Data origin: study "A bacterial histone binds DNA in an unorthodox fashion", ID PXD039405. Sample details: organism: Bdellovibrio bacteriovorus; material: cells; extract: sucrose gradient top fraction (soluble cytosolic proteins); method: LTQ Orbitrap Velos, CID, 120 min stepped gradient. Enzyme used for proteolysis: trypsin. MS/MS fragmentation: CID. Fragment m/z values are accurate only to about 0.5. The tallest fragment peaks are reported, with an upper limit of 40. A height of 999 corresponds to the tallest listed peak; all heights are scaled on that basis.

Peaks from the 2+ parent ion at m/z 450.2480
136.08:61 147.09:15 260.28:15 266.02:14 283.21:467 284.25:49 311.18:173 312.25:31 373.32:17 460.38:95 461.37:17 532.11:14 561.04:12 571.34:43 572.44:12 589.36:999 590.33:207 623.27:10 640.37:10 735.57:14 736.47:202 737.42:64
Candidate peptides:
1. YFESLLK	99%
Modifications: none; Elemental formula: C44H66N8O12; Theoretical neutral mass: 898.4800 Da; Precursor error: +1.6 ppm; Matched intensity: 91%; Cleavages seen: 5 of 6; Order not fixed by the main ion series: L6-K7
Assignments:
| m/z | ion |
|---|---|
| 260.28 | y2 |
| 283.21 | a2 |
| 311.18 | b2 |
| 373.32 | y3 |
| 460.38 | y4 |
| 461.37 | y4 iso1 |
| 571.34 | y5-H2O |
| 589.36 | y5 |
| 590.33 | y5 iso1 |
| 640.37 | b5 |
| 736.47 | y6 |
| 737.42 | y6 iso1 |